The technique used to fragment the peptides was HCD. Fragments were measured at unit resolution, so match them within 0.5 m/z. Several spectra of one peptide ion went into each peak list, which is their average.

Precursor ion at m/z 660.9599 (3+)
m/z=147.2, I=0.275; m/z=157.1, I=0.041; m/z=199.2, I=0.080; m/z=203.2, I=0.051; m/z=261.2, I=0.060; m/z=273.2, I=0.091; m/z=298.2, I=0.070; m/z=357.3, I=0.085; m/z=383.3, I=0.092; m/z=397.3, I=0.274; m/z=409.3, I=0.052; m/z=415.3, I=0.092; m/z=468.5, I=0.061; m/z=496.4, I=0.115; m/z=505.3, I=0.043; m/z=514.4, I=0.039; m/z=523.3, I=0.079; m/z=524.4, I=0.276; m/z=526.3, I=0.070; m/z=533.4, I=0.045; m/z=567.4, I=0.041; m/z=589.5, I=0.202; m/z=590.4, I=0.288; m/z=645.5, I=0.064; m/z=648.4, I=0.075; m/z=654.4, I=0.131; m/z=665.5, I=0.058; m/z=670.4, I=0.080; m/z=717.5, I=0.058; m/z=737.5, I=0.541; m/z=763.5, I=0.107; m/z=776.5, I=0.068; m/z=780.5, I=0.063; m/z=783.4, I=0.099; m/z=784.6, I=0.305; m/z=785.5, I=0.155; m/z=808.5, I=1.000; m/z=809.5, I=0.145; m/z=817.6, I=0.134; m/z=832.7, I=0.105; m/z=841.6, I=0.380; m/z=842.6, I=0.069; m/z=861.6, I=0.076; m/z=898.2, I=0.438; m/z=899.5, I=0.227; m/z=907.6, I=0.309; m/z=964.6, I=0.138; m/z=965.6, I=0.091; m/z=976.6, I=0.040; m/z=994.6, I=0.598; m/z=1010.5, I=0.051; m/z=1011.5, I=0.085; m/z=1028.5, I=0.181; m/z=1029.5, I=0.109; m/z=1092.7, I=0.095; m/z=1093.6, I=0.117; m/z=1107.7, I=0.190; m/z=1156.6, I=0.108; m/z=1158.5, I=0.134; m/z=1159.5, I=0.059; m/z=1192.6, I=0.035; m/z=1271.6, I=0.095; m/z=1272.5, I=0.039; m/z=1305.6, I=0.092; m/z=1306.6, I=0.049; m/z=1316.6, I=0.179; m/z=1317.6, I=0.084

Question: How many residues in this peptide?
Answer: 15 residues in total.

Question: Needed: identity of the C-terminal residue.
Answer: Lysine, symbol K.

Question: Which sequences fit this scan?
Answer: WLLDHC(cam)QEDMEFMVK 99%

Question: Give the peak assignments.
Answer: 147.2 = y1, 468.5 = b7-H2O++, 524.4 = y4, 590.4 = b9-H2O++, 665.5 = b5, 784.6 = y6 or y12++, 832.7 = y13-H2O++, 841.6 = y13++, 898.2 = y14++, 899.5 = y7, 1010.5 = y8-H2O, 1011.5 = y8-NH3, 1028.5 = y8, 1029.5 = y8 iso1, 1156.6 = y9, 1316.6 = y10, 1317.6 = y10 iso1

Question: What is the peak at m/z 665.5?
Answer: The peak at m/z 665.5 is the ion b5, which here means the first 5 residues (WLLDH), charge 1+.

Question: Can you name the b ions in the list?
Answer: b5.

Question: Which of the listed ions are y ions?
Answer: y1, y4, y7, y8, y9, y10, y13 and y14.